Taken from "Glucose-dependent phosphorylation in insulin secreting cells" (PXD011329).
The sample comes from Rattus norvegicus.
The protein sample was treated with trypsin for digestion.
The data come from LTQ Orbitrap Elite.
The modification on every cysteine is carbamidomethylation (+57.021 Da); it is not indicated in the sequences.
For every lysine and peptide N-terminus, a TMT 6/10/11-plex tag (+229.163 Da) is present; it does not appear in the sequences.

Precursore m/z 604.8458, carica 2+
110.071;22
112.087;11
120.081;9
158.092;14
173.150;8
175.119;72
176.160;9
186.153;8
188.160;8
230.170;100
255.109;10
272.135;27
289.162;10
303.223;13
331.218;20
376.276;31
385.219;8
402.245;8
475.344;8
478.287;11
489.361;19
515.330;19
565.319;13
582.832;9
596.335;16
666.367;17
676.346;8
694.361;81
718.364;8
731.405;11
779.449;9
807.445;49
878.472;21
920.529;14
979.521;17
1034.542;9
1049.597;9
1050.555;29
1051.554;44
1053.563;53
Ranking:
* TFSEILNR (0.99)
PTMs: only the fixed ones | Elemental formula: C51[13C]4H90N13[15N]O16 | Explained intensity: 65% | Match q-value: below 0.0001 | Measured neutral mass: 1207.677 Da
Fragment annotation: y1 at 175.119 | y2 at 289.162 | y3 at 402.245 | y4 at 515.330 | y6 at 731.405 | y7 at 878.472 | b1 at 331.218 | b2 at 478.287 | b3 at 565.319 | b4 at 694.361 | b5 at 807.445 | b6 at 920.529 | y1-NH3 at 158.092 | y2-NH3 at 272.135 | y3-NH3 at 385.219 | b4-H2O at 676.346 | a1 at 303.223 | a4 at 666.367 | a5 at 779.449 | prec-NH3++ at 596.335 | Imm-R-NH3 at 112.087 | Imm-F at 120.081 | intact tag at 230.170